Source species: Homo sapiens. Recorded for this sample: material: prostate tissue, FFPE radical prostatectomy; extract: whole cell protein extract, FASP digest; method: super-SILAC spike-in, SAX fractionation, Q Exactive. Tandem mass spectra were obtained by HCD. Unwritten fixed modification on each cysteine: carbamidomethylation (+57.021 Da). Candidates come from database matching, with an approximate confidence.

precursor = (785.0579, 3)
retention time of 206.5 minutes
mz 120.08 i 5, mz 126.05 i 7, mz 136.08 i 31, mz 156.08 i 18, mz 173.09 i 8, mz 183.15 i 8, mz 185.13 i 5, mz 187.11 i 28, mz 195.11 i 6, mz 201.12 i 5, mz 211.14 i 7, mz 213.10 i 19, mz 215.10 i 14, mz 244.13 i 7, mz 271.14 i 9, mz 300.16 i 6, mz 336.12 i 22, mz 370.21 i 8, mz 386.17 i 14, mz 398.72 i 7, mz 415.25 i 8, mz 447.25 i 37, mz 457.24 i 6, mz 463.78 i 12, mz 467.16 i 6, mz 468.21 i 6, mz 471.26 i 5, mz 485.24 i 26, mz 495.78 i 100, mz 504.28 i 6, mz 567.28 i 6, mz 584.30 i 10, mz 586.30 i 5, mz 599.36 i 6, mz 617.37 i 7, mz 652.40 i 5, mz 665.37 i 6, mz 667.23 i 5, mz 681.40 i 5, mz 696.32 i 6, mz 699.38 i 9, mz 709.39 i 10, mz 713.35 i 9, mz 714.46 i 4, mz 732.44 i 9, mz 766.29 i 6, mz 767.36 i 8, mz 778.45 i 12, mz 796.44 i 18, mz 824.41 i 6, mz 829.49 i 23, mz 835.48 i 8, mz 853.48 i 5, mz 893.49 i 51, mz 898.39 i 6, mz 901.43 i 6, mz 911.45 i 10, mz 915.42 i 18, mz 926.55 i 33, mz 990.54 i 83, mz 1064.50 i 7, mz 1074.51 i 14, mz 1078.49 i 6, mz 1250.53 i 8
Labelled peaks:
m/z 156.08: y1 +H
m/z 213.10: y2 +G
m/z 586.30: y5 +M[+15.9949]LI
m/z 699.38: y6 +I
m/z 796.44: y7 +P
m/z 398.72: y7++
m/z 893.49: y8 +P
m/z 447.25: y8++
m/z 990.54: y9 +P
m/z 495.78: y9++
m/z 215.10: b2 +DV
m/z 386.17: b4 +GN
m/z 485.24: b5 +V
m/z 584.30: b6 +V
m/z 713.35: b7 +E
m/z 915.42: b9 +AM
m/z 1078.49: b10 +Y
m/z 1250.53: b12 +GD
m/z 732.44: y7-CH4SO
m/z 829.49: y8-CH4SO
m/z 415.25: y8-CH4SO++
m/z 926.55: y9-CH4SO
m/z 463.78: y9-CH4SO++
m/z 468.21: b5-NH3
m/z 567.28: b6-NH3
m/z 696.32: b7-NH3
m/z 767.36: b8-NH3
m/z 898.39: b9-NH3
m/z 187.11: a2
m/z 244.13: a3
m/z 457.24: a5
m/z 183.15: int(LP-CO)
m/z 195.11: int(PP)
m/z 211.14: int(LP)
m/z 271.14: int(VGN)
m/z 300.16: int(VEA)
m/z 336.12: int(YGD)
m/z 370.21: int(VGNV)
m/z 467.16: int(MYGD)
m/z 471.26: int(PIM[+15.9949]L)
m/z 665.37: int(PPPIM[+15.9949]L)
m/z 681.40: int(PPIM[+15.9949]LI)
m/z 136.08: imm Y
Putative peptide: DVGNVVEAMYGDLPPPIM[+15.9949]LIGH (0.99)
Modified residues: oxidation on M18
Formula: C105H165N25O32S2
Bond coverage: 15 of 21
Organism: Homo sapiens